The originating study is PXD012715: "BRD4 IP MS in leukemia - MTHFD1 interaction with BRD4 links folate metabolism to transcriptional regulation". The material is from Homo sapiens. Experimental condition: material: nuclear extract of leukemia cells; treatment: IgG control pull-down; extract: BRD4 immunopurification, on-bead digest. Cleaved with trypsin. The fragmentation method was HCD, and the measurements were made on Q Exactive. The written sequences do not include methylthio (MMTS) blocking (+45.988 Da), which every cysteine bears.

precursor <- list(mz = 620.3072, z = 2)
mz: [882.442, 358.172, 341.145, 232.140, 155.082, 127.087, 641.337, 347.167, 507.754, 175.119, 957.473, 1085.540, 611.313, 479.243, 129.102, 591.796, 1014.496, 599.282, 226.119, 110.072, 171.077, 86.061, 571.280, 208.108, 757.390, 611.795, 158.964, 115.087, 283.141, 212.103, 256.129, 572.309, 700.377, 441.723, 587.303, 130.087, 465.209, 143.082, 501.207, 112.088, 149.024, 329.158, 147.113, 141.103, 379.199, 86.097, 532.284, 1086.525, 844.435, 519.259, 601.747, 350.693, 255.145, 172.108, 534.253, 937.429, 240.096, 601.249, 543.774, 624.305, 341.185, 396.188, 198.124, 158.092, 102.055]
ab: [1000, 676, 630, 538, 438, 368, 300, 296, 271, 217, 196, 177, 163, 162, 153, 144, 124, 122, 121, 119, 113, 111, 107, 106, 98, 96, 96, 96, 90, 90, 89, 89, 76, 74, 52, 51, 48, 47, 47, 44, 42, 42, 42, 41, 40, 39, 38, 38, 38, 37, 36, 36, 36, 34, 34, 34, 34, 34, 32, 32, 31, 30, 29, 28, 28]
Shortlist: {"GPAGP(ox)SGPAGKDGR": 0.90}
Molecular formula: C50H82N18O19
Theoretical neutral mass: 1238.6004 Da
Precursor error: -0.4 ppm
Intensity explained: 55%
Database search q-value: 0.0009
Protein match: Collagen alpha-2(I) chain (COL1A2, P08123)
Position in protein: 1054-1067
Organism: Homo sapiens
Stretches of unproven order: P8-A9, G10-K11
What each peak is:
358.172 → int. GKDG
232.140 → y2
155.082 → b2
127.087 → a2
347.167 → y3
507.754 → y11++
175.119 → y1
957.473 → y10
1085.540 → y12
479.243 → y10++
591.796 → y13++
1014.496 → y11
226.119 → b3
171.077 → int. GP(ox)
208.108 → b3-H2O
757.390 → y8
611.795 → p-NH3++
283.141 → b4
700.377 → y7
465.209 → b6-H2O
143.082 → int. GP(ox)-CO
112.088 → immonium R-NH3
329.158 → y3-H2O
379.199 → y8++
532.284 → y5
844.435 → y9
350.693 → y7++
255.145 → a4
396.188 → b5
198.124 → a3
158.092 → y1-NH3